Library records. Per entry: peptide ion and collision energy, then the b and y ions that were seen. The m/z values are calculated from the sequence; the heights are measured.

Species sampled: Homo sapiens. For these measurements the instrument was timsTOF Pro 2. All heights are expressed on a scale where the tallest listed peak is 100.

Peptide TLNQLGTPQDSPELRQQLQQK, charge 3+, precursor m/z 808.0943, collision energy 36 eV
275.1714 21 y2
329.1819 16 b3
403.2299 14 y3
457.2405 20 b4
516.3140 9 y4
521.3118 33 y8^2+
570.3246 21 b5
627.3461 3 b6
634.3595 12 y10^2+
644.3726 13 y5
677.8755 17 y11^2+
728.3937 12 b7
825.9259 16 b15^2+
847.9446 50 y14^2+
898.4685 31 y15^2+
926.9792 100 y16^2+
983.5212 15 y17^2+
1010.5266 13 b18^2+
1047.5505 30 y18^2+
1068.5320 6 b10
1104.5720 37 y19^2+

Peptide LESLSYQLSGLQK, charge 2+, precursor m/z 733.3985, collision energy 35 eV
243.1339 35 b2
275.1714 39 y2
330.1660 48 b3
388.2554 3 y3
443.2500 13 b4
445.2769 53 y4
530.2820 10 b5
532.3090 84 y5
645.3930 100 y6
693.3454 13 b6
773.4516 88 y7
821.4039 27 b7
934.4880 16 b8
936.5149 80 y8
1021.5201 10 b9
1023.5469 82 y9
1078.5415 2 b10
1136.6310 22 y10
1191.6256 14 b11
1223.6631 37 y11
1319.6842 11 b12
1352.7056 9 y12

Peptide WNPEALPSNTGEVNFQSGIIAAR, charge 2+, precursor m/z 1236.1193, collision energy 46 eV
317.1932 100 y3
430.2773 45 y4
598.2620 18 b5
600.3828 17 y6
687.4148 80 y7
711.3461 68 b6
815.4734 98 y8
1076.5847 88 y10
1175.6531 23 y11

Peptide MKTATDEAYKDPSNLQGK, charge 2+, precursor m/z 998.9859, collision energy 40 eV
559.3198 15 y5
648.3021 62 b6
743.4046 100 y7
848.3818 32 b8
858.4316 50 y8
986.5266 71 y9
1149.5898 47 y10
1464.6965 73 y13

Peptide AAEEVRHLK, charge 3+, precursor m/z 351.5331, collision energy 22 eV
260.1969 30 y2
326.7163 46 y5^2+
455.7589 29 y7^2+
491.2774 100 y8^2+
553.3569 27 y4
652.4253 62 y5
656.3362 40 b6
781.4679 38 y6
910.5105 22 y7

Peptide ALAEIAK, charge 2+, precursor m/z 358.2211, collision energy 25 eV
218.1499 13 y2
256.1656 8 b3
331.2340 14 y3
385.2082 12 b4
460.2766 17 y4
531.3137 100 y5
644.3978 20 y6

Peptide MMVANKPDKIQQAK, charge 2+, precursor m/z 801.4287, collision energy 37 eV
263.0883 89 b2
346.2085 81 y3
362.1566 100 b3
474.2671 65 y4
547.2367 76 b5
587.3511 14 y5
675.3317 38 b6
715.4461 53 y6
887.4114 32 b8
927.5258 59 y8
1055.6207 50 y9
1240.7008 14 y11

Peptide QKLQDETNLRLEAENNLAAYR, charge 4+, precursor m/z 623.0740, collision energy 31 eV
257.1608 16 b2
338.1823 36 y2
370.2449 15 b3
409.2194 69 y3
411.2169 15 y7^2+
479.2354 21 b8^2+
480.2565 100 y4
498.3035 18 b4
535.7775 16 b9^2+
593.3406 32 y5
613.3304 9 b5
632.3200 29 y11^2+
670.3701 16 b11^2+
707.3835 21 y6
734.8914 36 b12^2+
742.3730 21 b6
766.9126 13 y13^2+
770.4099 36 b13^2+
821.4265 3 y7
823.9341 16 y14^2+
834.9312 55 b14^2+
843.4207 12 b7
874.4579 19 y15^2+
891.9527 24 b15^2+
948.9741 51 b16^2+
950.4690 20 y8
957.4636 16 b8
996.4927 15 y17^2+
1005.5162 16 b17^2+
1070.5476 19 b9

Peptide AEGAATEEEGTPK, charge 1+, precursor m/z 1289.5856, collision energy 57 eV
400.1827 47 b5
531.2773 73 y5
630.2729 43 b7
660.3199 100 y6
759.3156 60 b8
789.3625 83 y7
888.3582 52 b9
890.4102 31 y8
945.3796 12 b10
961.4473 11 y9
1046.4272 56 b11
1143.4800 97 b12

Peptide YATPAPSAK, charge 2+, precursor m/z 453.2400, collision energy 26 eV
235.1077 11 b2
305.1819 22 y3
336.1554 24 b3
402.2347 53 y4
433.2082 25 b4
473.2718 27 y5
570.3246 100 y6
671.3723 42 y7
742.4094 67 y8
759.3672 19 b8

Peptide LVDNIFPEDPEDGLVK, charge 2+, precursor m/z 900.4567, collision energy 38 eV
442.2296 100 b4
555.3137 53 b5
660.3563 12 y6
702.3821 52 b6
757.4091 53 y7
872.4360 65 y8
1001.4786 53 y9
1098.5314 29 y10
1245.5997 45 y11

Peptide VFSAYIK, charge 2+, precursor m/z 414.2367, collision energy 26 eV
247.1441 9 b2
260.1969 14 y2
405.2133 8 b4
423.2602 21 y3
494.2973 10 y4
581.3293 100 y5
728.3978 89 y6

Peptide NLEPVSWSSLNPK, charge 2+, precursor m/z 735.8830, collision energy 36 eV
228.1343 34 b2
244.1656 42 y2
357.1768 59 b3
358.2085 38 y3
471.2926 15 y4
553.2980 22 b5
558.3246 11 y5
640.3301 9 b6
645.3566 66 y6
826.4094 33 b7
831.4359 29 y7
918.4680 44 y8
1017.5364 22 y9
1114.5891 100 y10
1243.6317 22 y11

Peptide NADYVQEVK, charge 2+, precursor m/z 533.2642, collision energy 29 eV
246.1812 7 y2
301.1143 9 b3
375.2238 12 y3
464.1776 12 b4
503.2824 58 y4
563.2460 4 b5
602.3508 39 y5
691.3046 3 b6
765.4141 43 y6
820.3472 4 b7
880.4411 100 y7
919.4156 6 b8
951.4782 18 y8